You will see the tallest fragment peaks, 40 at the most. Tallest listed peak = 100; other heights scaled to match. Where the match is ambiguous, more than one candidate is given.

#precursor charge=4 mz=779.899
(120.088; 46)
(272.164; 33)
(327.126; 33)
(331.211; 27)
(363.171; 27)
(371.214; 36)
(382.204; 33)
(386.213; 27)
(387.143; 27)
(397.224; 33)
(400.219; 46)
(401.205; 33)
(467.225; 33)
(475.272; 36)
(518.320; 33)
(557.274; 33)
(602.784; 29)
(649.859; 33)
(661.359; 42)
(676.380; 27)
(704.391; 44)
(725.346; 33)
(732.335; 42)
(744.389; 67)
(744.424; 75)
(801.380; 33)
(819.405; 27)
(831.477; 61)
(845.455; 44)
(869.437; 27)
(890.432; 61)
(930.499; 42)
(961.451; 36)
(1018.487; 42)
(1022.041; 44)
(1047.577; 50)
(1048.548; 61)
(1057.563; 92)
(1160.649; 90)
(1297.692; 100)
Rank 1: LEQDVFSALAGQGQIYVHLTDGIWSQIK
How sure: 0.90
Alternatives: none close
Mods: none | Calculated mass: 3115.5978 Da | Intensity explained: 35% | Cleavages seen: 6 of 27 | Protein match: Mannose-1-phosphate guanylyltransferase regulatory subunit alpha (GMPPA, Q96IJ6) | Position in protein: 222-249 | Taxon: Homo sapiens | Neutral mass: 3115.567 Da | Stretches of unproven order: L1-A8, G11-V17, L19-D21, G22-K28
Annotation: 272.164 internal SAL, 467.225 internal HLTD, 801.380 b7-H2O+, 831.477 y7+, 890.432 b8+, 1022.041 y18++, 1048.548 y19-H2O++, 1057.563 y19++, 1160.649 y10+, 1297.692 y11+

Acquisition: The sample under study is from Homo sapiens. The peptides result from digestion with trypsin. Acquisition instrument: TripleTOF 5600.